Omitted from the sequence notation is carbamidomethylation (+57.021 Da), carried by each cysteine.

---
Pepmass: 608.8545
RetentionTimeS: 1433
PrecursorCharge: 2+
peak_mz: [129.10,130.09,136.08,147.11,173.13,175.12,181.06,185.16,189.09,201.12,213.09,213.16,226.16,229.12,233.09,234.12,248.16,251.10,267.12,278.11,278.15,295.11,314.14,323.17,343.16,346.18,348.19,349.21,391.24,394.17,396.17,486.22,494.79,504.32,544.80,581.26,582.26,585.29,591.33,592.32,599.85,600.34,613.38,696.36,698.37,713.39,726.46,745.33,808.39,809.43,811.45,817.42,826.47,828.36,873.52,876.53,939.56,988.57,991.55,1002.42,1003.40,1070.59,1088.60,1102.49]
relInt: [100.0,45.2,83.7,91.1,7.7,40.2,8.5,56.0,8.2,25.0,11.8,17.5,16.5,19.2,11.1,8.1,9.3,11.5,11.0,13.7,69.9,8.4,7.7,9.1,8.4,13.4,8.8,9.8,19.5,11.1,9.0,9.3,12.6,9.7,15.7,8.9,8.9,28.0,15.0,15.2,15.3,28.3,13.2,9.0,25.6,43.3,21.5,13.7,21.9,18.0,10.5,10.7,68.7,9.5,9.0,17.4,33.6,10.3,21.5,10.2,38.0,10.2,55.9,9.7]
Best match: KPDTTAVIIMK, probability 99%
PTMs: none
Chemical formula: C54H97N13O16S
Mass error: +3.9 ppm
Matched intensity: 58%
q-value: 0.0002
Neutral mass: 1215.694 Da
Labelled peaks: 129.10 -> y1-H2O | 130.09 -> y1-NH3 | 147.11 -> y1 | 185.16 -> internal VI-CO | 213.09 -> internal PD | 213.16 -> internal VI | 226.16 -> b2 | 278.15 -> y2 | 314.14 -> internal PDT | 323.17 -> b3-H2O | 348.19 -> b7-H2O++ | 391.24 -> y3 | 486.22 -> internal PDTTA | 504.32 -> y4 | 544.80 -> y10++ | 585.29 -> internal PDTTAV | 599.85 -> p-H2O++ | 600.34 -> p-NH3++ | 696.36 -> b7-NH3 | 713.39 -> b7 | 826.47 -> b8 | 876.53 -> y8 | 939.56 -> b9 | 991.55 -> y9 | 1070.59 -> b10 | 1088.60 -> y10

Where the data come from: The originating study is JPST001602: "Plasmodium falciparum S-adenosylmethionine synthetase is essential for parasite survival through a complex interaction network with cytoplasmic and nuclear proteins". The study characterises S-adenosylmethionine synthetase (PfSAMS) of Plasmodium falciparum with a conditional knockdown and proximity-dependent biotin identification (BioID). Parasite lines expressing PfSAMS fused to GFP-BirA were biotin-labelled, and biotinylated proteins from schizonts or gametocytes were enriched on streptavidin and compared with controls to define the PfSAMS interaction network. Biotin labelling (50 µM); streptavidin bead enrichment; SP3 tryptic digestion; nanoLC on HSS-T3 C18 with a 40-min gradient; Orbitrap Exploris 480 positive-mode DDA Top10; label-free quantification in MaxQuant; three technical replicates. Experimental condition: organism: Plasmodium falciparum; strain: NF54; extract: streptavidin pull-down of biotinylated proteins; method: nanoLC-MS/MS Orbitrap Exploris 480 DDA positive mode. Digestion was done with trypsin. MS2 fragmentation method: HCD.